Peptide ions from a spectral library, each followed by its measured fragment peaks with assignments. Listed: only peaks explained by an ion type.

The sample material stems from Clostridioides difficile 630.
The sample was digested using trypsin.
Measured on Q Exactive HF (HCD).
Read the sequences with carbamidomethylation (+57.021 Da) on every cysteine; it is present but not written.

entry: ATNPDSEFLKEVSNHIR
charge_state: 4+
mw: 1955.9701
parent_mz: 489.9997
mz_array: [102.056,110.072,120.081,145.097,155.082,173.092,175.120,185.092,213.088,242.186,288.204,300.119,363.206,364.149,418.724,425.263,429.162,479.178,491.777,539.307,557.620,621.853,626.338,725.405,729.886,778.899,787.398,835.932,836.432,854.447,982.548,1095.629]
intensity_array: [10,7,96,54,28,32,38,26,42,8,19,11,19,8,25,8,11,9,22,12,34,24,85,61,34,9,37,12,21,100,36,11]
assignment: ["imm. E","imm. H","imm. F","a2","b2-H2O","b2","y1","int(PD-CO)","int(PD)","int(LK)","y2","int(PDS)","y6²⁺","int(SEF)","y7-H2O²⁺","y3","int(PDSE)","int(DSEF)","y8²⁺","y4","y14³⁺","y10²⁺","y5","y6","y12²⁺","y13-NH3²⁺","y13²⁺","y14²⁺","y7-H2O","y7","y8","y9"]
How sure: confident, 99%